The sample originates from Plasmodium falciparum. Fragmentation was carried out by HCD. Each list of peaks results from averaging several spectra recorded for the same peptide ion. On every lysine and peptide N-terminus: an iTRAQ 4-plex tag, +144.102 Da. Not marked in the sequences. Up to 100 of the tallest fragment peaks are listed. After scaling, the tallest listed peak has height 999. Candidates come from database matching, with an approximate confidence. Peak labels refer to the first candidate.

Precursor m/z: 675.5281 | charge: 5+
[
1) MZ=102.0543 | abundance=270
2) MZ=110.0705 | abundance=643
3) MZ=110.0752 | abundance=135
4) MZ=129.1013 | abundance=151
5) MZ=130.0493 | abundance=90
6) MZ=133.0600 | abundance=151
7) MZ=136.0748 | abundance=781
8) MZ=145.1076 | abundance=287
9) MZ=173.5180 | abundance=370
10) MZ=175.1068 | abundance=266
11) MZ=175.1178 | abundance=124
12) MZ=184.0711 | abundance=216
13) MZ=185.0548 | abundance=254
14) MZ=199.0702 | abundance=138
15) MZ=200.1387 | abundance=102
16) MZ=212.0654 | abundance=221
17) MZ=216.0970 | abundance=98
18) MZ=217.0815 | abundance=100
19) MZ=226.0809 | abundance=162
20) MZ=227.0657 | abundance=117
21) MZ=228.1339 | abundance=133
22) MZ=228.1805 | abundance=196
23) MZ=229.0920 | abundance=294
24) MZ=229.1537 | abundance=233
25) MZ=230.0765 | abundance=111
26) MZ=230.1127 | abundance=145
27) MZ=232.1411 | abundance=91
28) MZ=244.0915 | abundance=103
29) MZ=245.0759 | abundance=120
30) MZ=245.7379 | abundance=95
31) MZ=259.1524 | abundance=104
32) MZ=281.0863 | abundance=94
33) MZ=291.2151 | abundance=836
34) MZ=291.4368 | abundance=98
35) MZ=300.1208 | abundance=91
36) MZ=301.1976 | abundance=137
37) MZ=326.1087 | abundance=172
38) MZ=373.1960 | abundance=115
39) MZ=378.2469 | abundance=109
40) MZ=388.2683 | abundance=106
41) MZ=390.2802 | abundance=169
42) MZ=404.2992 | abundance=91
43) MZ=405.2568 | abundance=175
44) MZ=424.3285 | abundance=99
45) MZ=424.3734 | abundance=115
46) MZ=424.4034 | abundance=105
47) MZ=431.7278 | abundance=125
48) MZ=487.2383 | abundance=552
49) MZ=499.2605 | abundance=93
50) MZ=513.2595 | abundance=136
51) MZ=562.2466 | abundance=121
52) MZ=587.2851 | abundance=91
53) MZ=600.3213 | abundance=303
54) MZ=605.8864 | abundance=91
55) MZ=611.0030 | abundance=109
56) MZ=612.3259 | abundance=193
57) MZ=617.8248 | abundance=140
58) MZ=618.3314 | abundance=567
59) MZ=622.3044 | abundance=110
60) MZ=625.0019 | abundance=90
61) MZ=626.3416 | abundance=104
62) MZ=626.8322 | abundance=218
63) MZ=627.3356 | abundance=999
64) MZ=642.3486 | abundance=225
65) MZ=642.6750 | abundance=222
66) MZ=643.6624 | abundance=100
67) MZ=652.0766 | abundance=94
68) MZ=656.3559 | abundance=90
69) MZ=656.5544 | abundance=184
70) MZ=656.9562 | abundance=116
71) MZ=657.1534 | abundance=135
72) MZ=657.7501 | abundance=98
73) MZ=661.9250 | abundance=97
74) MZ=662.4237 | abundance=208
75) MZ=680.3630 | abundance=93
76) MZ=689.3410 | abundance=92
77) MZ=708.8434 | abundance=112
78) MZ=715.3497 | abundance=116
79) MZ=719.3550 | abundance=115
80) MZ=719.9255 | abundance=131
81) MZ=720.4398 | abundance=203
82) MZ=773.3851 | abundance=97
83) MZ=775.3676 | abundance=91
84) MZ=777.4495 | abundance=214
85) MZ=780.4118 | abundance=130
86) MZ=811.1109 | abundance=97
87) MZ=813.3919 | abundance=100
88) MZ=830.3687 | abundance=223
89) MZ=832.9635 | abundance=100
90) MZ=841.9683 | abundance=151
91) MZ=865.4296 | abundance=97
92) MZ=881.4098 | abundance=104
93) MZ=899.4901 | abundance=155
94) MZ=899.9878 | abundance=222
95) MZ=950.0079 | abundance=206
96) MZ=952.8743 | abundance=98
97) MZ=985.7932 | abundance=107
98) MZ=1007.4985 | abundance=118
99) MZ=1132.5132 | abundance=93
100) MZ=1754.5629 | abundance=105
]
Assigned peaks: 102.05 [immonium E] | 145.11 [whole tag] | 259.15 [b1] | 291.22 [y1] | 373.20 [b2] | 487.24 [b3] | 600.32 [b4] | 605.89 [y6²⁺] | 662.42 [y7²⁺] | 715.35 [b5] | 777.45 [y9²⁺] | 830.37 [b6] | 832.96 [y10-H2O²⁺] | 841.97 [y10²⁺] | 899.49 [y11²⁺] | 899.99 [y11²⁺ isotope] | 950.01 [y12²⁺]
Sequences that fit:
* NNNIDDNEEDGTTDEDDLFNNKKK: 99%
Modified residues: only the fixed ones; Monoisotopic mass: 3372.6041 Da; Matched intensity: 23%; Order not shown by the fragments: N7-T12, F19-K23